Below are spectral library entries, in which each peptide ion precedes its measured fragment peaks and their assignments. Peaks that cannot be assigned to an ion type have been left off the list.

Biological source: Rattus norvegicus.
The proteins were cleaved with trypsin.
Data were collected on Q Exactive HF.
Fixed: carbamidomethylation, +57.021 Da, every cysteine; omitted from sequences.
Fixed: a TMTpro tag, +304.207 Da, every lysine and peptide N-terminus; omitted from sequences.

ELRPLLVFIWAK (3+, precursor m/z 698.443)
120.081  5809 Imm-F
159.092  2916 Imm-W
305.215  1554 tag ion
434.257  1108 b1+
451.320  9256 y1+
505.330  1211 y2-NH3+
522.358  3921 y2+
686.419  1445 b3-NH3+
703.442  1089 b3+
708.437  3279 y3+
896.552  1602 b5-NH3+
998.670  988 a6+
1026.666  1211 b6+
1097.738  1854 a7+
1125.733  3274 b7+
1244.806  2879 a8+
1254.784  2137 b8-H2O+
1272.801  8466 b8+
1357.891  4522 a9+
1385.886  7098 b9+
1543.971  1855 a10+
1571.965  2830 b10+
1615.008  1063 a11+
1643.004  2456 b11+
1660.067  1774 y11+
2093.315  10000 precursor+
Match probability: 0.99